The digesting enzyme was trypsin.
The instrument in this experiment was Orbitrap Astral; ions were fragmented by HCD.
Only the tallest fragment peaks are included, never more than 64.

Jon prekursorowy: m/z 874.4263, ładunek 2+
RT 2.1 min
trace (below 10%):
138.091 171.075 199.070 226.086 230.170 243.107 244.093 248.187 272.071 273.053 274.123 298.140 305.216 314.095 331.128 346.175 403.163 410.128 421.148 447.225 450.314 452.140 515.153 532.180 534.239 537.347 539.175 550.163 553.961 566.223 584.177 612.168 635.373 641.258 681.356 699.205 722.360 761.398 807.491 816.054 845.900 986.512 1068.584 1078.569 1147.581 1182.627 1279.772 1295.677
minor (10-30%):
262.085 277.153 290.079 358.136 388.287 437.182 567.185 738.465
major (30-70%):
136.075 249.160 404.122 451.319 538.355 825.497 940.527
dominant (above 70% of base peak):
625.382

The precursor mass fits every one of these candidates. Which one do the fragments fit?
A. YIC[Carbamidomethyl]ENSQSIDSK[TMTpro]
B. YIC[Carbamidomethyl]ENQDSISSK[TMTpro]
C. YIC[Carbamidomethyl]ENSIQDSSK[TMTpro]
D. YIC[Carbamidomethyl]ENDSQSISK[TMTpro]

Candidate B: YIC[Carbamidomethyl]ENQDSISSK[TMTpro]. Matched b and y fragment ions: 7 for A, 11 for B, 8 for C and 8 for D.

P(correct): 0.99
Peaks accounted for:
  136.075 Imm-Y
  243.107 NQ internal
  244.093 EN internal
  249.160 a_2
  262.085 C[Carbamidomethyl]E-28 internal
  272.071 C[Carbamidomethyl]E-18 internal
  274.123 IC[Carbamidomethyl] internal
  277.153 b_2
  290.079 C[Carbamidomethyl]E internal
  305.216 intact tag
  358.136 NQD internal
  403.163 IC[Carbamidomethyl]E internal
  404.122 C[Carbamidomethyl]EN internal
  437.182 b_3
  451.319 y_1
  532.180 C[Carbamidomethyl]ENQ internal
  538.355 y_2
  566.223 b_4
  625.382 y_3
  738.465 y_4
  807.491 y_5-18
  825.497 y_5
  940.527 y_6
  1068.584 y_7
  1182.627 y_8